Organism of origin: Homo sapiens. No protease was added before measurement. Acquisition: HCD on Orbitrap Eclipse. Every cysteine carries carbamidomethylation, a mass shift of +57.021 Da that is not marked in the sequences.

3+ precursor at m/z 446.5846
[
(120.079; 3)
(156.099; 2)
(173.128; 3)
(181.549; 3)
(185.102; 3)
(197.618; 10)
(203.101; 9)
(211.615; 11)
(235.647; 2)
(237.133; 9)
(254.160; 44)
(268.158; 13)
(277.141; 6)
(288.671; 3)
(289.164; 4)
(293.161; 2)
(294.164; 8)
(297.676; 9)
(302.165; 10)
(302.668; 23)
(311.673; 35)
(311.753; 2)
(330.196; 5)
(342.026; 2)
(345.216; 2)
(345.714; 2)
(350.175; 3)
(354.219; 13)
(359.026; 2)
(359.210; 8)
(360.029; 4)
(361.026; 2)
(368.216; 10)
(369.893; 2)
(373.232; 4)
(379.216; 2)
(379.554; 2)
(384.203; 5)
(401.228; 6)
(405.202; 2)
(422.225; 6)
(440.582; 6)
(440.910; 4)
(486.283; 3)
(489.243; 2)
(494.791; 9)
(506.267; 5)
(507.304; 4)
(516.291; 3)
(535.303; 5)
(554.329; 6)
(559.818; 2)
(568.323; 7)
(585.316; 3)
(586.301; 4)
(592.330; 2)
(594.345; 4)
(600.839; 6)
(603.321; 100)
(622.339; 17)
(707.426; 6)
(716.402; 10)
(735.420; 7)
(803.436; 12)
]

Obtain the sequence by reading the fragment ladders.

The precursor is at m/z 446.5846, its charge is 3+, and its neutral mass is 1336.732 Da.

y series, read from the C-terminus, beginning at water plus a proton (19.018):
y2 203.101: +184.083 = possibly P + S (order not shown)
y3 350.175: +147.074 = F
y4 506.267: +156.092 = R
y5 603.321: +97.054 = P
y6 716.402: +113.081 = L/I
y7 803.436: +87.034 = S
What is left from the last y ion to MH+: 534.30 = a gap, left open

b series | from N-terminus | start H+ (1.007):
b2 294.164: +293.157 = possibly H + R (order not shown)
b3 422.225: +128.061 = Q
b4 535.303: +113.078 = L/I
b5 622.339: +87.036 = S
b6 735.420: +113.081 = L/I

These singly charged ions give only part of the sequence: [293.157 Da]QLSLPRF[184.083 Da]. L = Leu or Ile.

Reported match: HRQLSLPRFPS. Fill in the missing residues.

The gap of 293.157 is HR, calculated 293.160.
The gap of 184.083 is PS, calculated 184.085.
Whole peptide: calculated 1336.736 Da, measured 1336.732.

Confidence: 99%
Interpreted peaks: 603.321 y5+, 254.160 int(PR), 311.673 b5++, 302.668 b5-H2O++, 622.339 b5+, 268.158 b4++, 803.436 y7+, 211.615 b3++, 368.216 b6++, 302.165 y5++, 716.402 y6+, 494.791 b8++, 203.101 y2+, 359.210 b6-H2O++, 294.164 b2+, 735.420 b6+, 568.323 b9++, 422.225 b3+, 707.426 a6+, 277.141 b2-NH3+, 401.228 int(PRF), 600.839 y10++, 440.582 parent-H2O+++, 535.303 b4+, 506.267 y4+, 586.301 y5-NH3+, 594.345 a5+, 440.910 parent-NH3+++, 585.316 y5-H2O+, 350.175 y3+, 120.079 imm(F), 486.283 b8-NH3++, 405.202 b3-NH3+, 592.330 y10-NH3++, 293.161 y5-H2O++, 489.243 y4-NH3+, 559.818 b9-NH3++